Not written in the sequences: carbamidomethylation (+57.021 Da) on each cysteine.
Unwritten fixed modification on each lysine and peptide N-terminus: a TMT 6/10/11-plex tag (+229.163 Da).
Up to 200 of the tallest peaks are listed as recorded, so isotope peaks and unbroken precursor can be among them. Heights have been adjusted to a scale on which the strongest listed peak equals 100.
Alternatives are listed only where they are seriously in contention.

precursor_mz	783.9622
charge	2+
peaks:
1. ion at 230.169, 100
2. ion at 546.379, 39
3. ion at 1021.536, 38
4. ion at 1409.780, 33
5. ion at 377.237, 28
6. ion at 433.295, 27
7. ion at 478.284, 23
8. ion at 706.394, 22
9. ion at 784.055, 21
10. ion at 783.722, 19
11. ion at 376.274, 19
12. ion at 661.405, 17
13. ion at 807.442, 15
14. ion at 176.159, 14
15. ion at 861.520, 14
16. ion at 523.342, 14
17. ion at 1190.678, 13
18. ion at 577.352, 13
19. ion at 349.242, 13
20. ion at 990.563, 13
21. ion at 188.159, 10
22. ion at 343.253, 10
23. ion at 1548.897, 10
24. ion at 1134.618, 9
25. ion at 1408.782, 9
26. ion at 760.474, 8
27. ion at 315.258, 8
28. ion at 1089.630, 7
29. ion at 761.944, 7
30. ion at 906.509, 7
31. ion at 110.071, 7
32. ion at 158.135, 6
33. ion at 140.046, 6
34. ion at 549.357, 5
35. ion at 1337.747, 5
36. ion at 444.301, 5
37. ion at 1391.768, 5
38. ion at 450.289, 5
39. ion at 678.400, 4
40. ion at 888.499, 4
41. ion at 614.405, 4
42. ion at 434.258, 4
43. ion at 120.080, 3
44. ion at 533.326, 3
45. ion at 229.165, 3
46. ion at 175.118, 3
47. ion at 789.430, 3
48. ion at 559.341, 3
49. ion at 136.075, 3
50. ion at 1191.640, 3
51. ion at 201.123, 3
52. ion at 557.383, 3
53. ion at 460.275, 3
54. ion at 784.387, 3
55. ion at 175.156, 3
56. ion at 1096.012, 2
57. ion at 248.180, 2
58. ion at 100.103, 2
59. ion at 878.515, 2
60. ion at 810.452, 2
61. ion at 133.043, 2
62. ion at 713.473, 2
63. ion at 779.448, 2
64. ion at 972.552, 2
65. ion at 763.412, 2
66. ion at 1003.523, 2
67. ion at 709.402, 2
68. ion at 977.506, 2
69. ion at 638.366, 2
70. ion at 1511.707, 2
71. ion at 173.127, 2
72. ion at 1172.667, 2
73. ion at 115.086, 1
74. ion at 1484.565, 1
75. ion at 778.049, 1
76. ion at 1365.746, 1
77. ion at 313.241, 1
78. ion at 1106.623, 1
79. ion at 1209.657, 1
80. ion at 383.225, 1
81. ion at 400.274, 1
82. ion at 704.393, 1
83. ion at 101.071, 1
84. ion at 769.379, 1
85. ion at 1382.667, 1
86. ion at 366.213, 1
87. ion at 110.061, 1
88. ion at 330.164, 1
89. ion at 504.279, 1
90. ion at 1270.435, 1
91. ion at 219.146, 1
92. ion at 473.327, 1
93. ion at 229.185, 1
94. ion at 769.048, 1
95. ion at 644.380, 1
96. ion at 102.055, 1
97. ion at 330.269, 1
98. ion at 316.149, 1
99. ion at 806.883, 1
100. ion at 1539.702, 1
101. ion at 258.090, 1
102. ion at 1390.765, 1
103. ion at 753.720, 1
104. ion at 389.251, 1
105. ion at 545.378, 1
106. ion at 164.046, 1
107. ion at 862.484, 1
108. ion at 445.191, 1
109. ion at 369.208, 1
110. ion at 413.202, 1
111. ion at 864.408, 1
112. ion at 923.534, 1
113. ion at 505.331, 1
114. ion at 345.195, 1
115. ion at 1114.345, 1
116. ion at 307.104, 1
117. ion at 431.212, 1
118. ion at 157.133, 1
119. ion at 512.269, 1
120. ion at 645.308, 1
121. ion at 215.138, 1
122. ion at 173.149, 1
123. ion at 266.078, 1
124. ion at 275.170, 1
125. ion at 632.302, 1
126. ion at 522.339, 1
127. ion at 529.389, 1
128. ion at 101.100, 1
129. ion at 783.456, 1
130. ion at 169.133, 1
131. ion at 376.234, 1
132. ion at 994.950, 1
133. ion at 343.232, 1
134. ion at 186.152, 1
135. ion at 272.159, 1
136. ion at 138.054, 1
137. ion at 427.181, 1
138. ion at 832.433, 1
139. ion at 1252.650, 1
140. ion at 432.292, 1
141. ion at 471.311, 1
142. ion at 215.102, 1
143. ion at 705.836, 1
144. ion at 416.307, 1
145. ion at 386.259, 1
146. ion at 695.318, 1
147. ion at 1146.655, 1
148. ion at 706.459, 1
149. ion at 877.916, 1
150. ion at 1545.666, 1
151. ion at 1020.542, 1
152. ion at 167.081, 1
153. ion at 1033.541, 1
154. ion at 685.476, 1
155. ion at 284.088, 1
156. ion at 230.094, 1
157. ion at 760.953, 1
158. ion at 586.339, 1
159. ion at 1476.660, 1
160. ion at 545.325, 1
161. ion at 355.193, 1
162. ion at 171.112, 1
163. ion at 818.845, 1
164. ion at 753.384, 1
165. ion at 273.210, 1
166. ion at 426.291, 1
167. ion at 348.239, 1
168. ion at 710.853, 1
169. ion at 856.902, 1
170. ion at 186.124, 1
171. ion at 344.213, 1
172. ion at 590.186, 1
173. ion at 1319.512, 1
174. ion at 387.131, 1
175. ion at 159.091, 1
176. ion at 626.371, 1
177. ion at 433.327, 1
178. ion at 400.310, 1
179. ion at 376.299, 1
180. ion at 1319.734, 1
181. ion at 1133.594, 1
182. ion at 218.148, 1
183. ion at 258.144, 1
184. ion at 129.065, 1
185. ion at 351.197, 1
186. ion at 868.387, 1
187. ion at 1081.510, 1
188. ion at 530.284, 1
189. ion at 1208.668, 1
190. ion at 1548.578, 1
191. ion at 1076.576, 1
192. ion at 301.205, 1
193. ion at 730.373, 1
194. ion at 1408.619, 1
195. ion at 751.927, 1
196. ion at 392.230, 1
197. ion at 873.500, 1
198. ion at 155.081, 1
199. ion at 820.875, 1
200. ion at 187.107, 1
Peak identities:
ion	m/z
immonium E	102.055
immonium F	120.080
internal IG	171.112
internal TV-CO	173.127
internal VD-CO	187.107
internal TV	201.123
internal VD	215.102
cleaved tag	230.169
internal TVD	316.149
internal TVE	330.164
a(1)	349.242
y(1)	376.274
b(1)	377.237
internal TVET	431.212
y(2)	433.295
internal ETVD	445.191
a(2)	450.289
b(2)-H2O	460.275
b(2)	478.284
y(3)	546.379
a(3)	549.357
b(3)-H2O	559.341
b(3)	577.352
y(4)-NH3	644.380
y(4)	661.405
a(4)	678.400
b(4)	706.394
y(5)	760.474
a(5)	779.448
b(5)-H2O	789.430
b(5)	807.442
y(6)	861.520
a(6)	878.515
b(6)-H2O	888.499
b(6)	906.509
y(7)-H2O	972.552
y(7)	990.563
b(7)-H2O	1003.523
b(7)	1021.536
y(8)	1089.630
a(8)	1106.623
b(8)	1134.618
y(9)-H2O	1172.667
y(9)	1190.678
b(9)	1191.640
Ranking:
1) FTVETVDIGK (0.99)
PTMs: only the fixed ones; Precursor error: +1.8 ppm; Intensity explained: 59%; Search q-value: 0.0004

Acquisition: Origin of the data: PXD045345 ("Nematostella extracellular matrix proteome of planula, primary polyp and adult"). The sample was taken from Nematostella vectensis. Recorded for this sample: material: decellularized mesoglea (extracellular matrix). Digestion: trypsin. MS instrument: Q Exactive.